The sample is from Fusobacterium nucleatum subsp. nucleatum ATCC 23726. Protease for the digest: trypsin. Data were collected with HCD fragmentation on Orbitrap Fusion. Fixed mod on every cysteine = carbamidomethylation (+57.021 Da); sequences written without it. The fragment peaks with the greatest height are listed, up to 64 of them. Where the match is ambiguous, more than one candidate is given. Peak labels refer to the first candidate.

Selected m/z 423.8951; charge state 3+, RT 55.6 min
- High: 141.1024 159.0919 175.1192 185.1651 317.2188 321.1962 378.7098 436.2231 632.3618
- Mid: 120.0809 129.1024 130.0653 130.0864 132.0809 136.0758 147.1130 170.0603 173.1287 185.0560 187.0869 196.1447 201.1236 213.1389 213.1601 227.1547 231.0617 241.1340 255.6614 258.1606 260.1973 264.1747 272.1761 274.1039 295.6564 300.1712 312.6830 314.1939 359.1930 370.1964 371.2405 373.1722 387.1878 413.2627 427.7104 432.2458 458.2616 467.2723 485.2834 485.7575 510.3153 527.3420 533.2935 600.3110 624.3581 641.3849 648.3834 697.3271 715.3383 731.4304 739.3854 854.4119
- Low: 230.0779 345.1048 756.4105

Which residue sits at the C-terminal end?
Residue: arginine (R).

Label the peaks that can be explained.
159.0919,imm(W)
175.1192,y1
230.0779,int. DN
231.0617,int. N[+0.9840]D
255.6614,y4-17^2
264.1747,y4^2
272.1761,a2
300.1712,b2
312.6830,y5-17^2
314.1939,y2-17
321.1962,y5^2
345.1048,int. N[+0.9840]DN
370.1964,y6-17^2
371.2405,a3
378.7098,y6^2
413.2627,y3-17
427.7104,y7-17^2
436.2231,y7^2
467.2723,int. NPVR
485.7575,y8^2
510.3153,y4-17
527.3420,y4
624.3581,y5-17
641.3849,y5
739.3854,y6-17
756.4105,y6
854.4119,y7-17

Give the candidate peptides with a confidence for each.
IWVN[+0.9840]DNPVRR
Probability: 99%

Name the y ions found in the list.
y1, y4, y5, y6, y7 and y8.

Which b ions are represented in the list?
b2.

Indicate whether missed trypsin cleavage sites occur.
Missed sites: 1, after R9.

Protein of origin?
ABC transporter, substrate-binding protein, family 5 (oppA3, D5RBV3), residues 356 to 365.